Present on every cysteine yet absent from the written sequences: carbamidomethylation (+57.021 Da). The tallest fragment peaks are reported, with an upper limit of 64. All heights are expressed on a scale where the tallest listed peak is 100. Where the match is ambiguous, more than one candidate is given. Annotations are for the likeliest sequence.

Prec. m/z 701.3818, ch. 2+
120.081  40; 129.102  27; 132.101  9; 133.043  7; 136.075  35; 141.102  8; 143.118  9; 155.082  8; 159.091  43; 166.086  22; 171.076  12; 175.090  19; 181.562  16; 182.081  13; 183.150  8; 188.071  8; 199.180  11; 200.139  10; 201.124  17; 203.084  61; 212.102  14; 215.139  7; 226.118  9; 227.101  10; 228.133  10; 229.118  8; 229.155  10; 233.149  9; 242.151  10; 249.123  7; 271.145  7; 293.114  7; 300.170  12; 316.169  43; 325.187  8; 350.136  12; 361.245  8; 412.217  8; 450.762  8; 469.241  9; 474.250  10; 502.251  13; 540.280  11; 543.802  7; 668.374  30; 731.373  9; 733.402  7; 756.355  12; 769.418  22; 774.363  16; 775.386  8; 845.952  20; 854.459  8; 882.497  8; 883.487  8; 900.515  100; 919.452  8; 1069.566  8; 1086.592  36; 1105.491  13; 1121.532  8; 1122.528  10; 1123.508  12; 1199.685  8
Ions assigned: y1 +L 132.101 | y2 +T 233.149 | y3 +K 361.245 | y8 900.515 | y8^2 450.762 | y9 +W 1086.592 | y9^2 543.802 | y10 +I 1199.685 | b2 +MA 203.084 | b3 +I 316.169 | b4 +W 502.251 | y2-H2O 215.139 | y8-H2O 882.497 | y8-NH3 883.487 | y9-NH3 1069.566 | a2 175.090 | a4 474.250 | PNL internal 325.187 | PNLS internal 412.217 | PNLSQ internal 540.280 | PNLSQK internal 668.374 | immonium W 159.091
Suggested sequence: MAIWPNLSQKTL (firm, 99%)
Modifications: none
Chemical formula: C64H104N16O17S
Calculated monoisotopic mass: 1400.7486 Da
Precursor mass error: +0.3 ppm
Intensity explained: 47%
Cleavages seen: 6 of 11
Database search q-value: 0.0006
Protein match: Voltage-dependent P/Q-type calcium channel subunit alpha-1A (CACNA1A, O00555)
Protein positions: 1927-1938
Cleavage: one end was not made by the enzyme
Residues the ladder does not order: M1-A2, P5-Q9

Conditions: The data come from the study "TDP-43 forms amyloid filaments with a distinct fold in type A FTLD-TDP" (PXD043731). Species sampled: Homo sapiens. enzyme=chymotrypsin. The instrument in this experiment was Orbitrap Eclipse; ions were fragmented by HCD.